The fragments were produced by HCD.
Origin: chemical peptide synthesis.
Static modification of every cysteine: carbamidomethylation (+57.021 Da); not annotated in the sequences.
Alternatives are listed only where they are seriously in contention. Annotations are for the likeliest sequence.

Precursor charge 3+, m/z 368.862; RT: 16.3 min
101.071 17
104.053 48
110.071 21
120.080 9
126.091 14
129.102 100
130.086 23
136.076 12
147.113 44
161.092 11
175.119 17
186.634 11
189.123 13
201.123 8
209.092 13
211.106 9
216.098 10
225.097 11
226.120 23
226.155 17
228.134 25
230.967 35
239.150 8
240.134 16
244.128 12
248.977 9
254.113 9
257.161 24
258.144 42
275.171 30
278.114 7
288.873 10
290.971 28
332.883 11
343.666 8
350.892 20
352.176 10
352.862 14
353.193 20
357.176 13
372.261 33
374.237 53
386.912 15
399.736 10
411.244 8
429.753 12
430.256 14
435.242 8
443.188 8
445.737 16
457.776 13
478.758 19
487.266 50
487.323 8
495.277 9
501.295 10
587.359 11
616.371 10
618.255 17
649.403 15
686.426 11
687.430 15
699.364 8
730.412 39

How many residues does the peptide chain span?
Length: 9 residues.

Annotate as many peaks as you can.
101.07 → imm. Q
104.05 → imm. M
129.10 → y1-H2O
130.09 → y1-NH3
147.11 → y1
257.16 → y2-H2O
258.14 → y2-NH3
275.17 → y2
357.18 → NEL internal
374.24 → y3
429.75 → y7^2
478.76 → y8-NH3^2
487.27 → y8^2
487.32 → y4
616.37 → y5
618.26 → b5
730.41 → y6

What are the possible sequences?
MDKNELVQK, 99%

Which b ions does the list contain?
b5.

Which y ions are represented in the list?
y1, y2, y3, y4, y5, y6, y7 and y8.

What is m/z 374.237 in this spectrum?
m/z 374.237 is assigned as y3, that is, the last 3 residues (VQK), charge 1+.